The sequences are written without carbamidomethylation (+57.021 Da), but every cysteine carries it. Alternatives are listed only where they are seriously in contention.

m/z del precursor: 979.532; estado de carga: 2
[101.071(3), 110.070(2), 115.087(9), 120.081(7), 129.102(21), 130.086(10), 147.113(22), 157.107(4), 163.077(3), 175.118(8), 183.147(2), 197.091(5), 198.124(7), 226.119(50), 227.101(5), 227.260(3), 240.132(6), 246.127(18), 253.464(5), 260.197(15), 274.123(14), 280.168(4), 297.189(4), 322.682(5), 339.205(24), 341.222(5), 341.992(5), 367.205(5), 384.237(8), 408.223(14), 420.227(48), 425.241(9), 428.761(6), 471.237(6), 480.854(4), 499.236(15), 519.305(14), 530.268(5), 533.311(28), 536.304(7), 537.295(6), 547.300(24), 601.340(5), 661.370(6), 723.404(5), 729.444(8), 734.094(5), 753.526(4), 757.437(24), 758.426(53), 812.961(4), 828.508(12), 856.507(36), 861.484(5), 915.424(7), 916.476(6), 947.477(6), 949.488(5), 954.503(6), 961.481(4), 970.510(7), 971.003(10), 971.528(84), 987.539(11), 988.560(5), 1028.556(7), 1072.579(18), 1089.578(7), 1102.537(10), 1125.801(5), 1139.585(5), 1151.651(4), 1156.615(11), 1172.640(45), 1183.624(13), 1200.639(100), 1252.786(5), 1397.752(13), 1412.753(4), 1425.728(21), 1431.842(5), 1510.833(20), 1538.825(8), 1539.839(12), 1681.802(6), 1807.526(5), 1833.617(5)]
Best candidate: RVQYPLVDTQPQLCLK (0.99)
Modifications: only the fixed ones; Molecular formula: C87H144N24O25S; Theoretical neutral mass: 1957.0455 Da; Neutral mass: 1957.049 Da
Identified fragments:
  1200.639 b10
  971.528 b8
  758.426 y6
  226.119 int QP
  420.227 y3
  1172.640 a10
  856.507 b7
  533.311 y4
  547.300 b4
  757.437 b6
  339.205 int PQL
  147.113 y1
  129.102 y1-18
  1510.833 a13
  246.127 int LC-28
  1072.579 b9
  260.197 y2
  499.236 int PQLC
  274.123 int LC
  519.305 a4
  1183.624 b10-17
  828.508 a7
  1539.839 b13 13C
  987.539 y8
  971.003 prec-17^2
  130.086 y1-17
  425.241 int PLVD
  384.237 b3
  1538.825 b13
  729.444 a6
  198.124 int QP-28
  661.370 y5
  954.503 b8-17
  530.268 b4-17
  367.205 b3-17
  101.071 imm Q

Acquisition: Conditions of this sample: run type: standard. Fragmentation used: HCD. The peptides are synthetic standards.